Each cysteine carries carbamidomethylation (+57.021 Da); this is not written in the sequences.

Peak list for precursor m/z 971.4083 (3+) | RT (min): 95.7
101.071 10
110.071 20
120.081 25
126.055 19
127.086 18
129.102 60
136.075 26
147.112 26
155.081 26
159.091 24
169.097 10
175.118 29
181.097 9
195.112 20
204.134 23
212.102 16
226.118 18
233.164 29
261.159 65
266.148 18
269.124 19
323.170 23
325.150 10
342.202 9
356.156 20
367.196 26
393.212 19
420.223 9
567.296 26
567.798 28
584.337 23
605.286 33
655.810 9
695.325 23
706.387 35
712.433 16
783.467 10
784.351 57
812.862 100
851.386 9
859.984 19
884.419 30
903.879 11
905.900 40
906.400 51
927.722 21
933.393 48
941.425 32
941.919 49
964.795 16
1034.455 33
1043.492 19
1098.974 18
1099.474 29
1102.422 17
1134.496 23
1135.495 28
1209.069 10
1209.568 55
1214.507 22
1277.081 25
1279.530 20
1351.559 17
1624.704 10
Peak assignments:
* 175.118 = y1
* 695.325 = y6
* 1209.568 = y11
* 605.286 = y11++
* 655.810 = y12++
* 784.351 = y14++
* 1624.704 = y15
* 812.862 = y15++
* 905.900 = y16++
* 941.425 = y17++
* 1034.455 = y18++
* 1098.974 = y19++
* 1134.496 = y20++
* 1214.507 = y21++
* 933.393 = y25+++
* 212.102 = b3
* 269.124 = b4
* 356.156 = b5
* 1102.422 = b11
* 120.081 = imm F
* 159.091 = imm W
* 906.400 = y16++ M+1
* 941.919 = y17++ M+1
* 1099.474 = y19++ M+1
Possible sequences:
#1 GGPGSECAEWAWGPCTPSSKDCGVGFR	99%
Chemical formula: C123H178N36O41S3; Calculated mass: 2911.2112 Da; Precursor error: -2.8 ppm; Protein: Midkine (MDK, P21741); Position in protein: 31-57; Precursor neutral mass: 2911.203 Da

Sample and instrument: The specimen is from Homo sapiens. The protein sample was treated with trypsin for digestion. Acquired with HCD fragmentation.